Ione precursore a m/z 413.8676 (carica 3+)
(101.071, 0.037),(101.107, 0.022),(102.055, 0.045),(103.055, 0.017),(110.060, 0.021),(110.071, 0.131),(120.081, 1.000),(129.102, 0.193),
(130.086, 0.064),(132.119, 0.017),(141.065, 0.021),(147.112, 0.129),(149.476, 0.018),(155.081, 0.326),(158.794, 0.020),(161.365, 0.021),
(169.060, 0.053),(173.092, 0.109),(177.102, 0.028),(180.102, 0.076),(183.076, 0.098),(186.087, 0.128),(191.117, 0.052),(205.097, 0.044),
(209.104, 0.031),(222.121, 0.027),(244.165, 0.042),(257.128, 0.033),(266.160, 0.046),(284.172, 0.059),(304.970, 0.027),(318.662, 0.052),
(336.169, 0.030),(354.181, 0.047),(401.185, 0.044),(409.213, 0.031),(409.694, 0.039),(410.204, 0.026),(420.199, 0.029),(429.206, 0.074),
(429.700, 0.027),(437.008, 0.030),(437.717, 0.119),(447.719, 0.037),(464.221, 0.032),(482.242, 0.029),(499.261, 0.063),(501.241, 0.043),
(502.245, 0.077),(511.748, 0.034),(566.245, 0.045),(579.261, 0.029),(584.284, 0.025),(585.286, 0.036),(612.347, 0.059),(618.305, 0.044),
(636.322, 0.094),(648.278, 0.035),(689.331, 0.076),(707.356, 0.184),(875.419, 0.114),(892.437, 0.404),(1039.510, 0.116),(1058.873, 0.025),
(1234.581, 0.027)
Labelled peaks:
- y1 +K, 147.112
- y2 +H, 284.172
- y4 +TN, 499.261
- y5 +H, 636.322
- y5 2+, 318.662
- y6 +A, 707.356
- y6 2+, 354.181
- y8 +GQ, 892.437
- y9 +F, 1039.510
- y1-H2O, 129.102
- y1-NH3, 130.086
- y2-H2O, 266.160
- y4-NH3, 482.242
- y5-H2O, 618.305
- y7-H2O 2+, 409.213
- y7-NH3 2+, 409.694
- y8-NH3, 875.419
- y8-H2O 2+, 437.717
- y9-NH3 2+, 511.748
- b2-H2O, 183.076
- a1, 102.055
- a2, 173.092
- int FG-CO, 177.102
- int GQ, 186.087
- int FG, 205.097
- int AH, 209.104
- Q immonium, 101.071
- K immonium, 101.107
- H immonium, 110.071
- F immonium, 120.081
Best hit: EAFGQAHTNHK (0.99)
Mods: none
Precursor error: +1.4 ppm
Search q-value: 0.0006
Measured neutral mass: 1238.581 Da
Order not fixed by the main ion series: E1-A2, G4-Q5, T8-N9

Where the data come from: The digest was prepared with trypsin. The measurements were made on Orbitrap Fusion Lumos.